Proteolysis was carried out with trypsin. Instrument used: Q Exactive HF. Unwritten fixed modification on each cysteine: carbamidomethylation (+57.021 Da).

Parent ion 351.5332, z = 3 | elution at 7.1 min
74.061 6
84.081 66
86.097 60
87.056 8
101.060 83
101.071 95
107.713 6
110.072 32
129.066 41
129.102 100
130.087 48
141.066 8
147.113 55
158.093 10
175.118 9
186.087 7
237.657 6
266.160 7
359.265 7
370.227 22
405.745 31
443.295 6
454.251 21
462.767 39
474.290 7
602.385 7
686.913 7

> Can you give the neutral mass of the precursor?
1051.578 Da, which is the difference m/z − 1.00728 multiplied by 3.

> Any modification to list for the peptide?
Nope.

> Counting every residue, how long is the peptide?
Peptide length = 10 residues.

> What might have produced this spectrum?
1. GANAHKDVLK (confident)

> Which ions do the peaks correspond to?
74.061 [y1 2+], 84.081 [K-NH3 immonium], 86.097 [L/I immonium], 87.056 [N immonium], 101.071 [a2], 110.072 [H immonium], 129.066 [b2], 129.102 [y1-H2O], 130.087 [y1-NH3], 147.113 [y1], 158.093 [internal AN-CO], 186.087 [internal AN], 266.160 [internal HK], 359.265 [y3], 370.227 [y6 2+], 405.745 [y7 2+], 454.251 [y8-NH3 2+], 462.767 [y8 2+], 474.290 [y4], 602.385 [y5]

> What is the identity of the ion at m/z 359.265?
That's y3 at m/z 359.265, in other words the last 3 residues (VLK), charge 1+.

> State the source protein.
Trifunctional purine biosynthetic protein adenosine-3 (A0A7M7G3M4), residues 926 to 935.

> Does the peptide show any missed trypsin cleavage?
It contains 1, located after K6.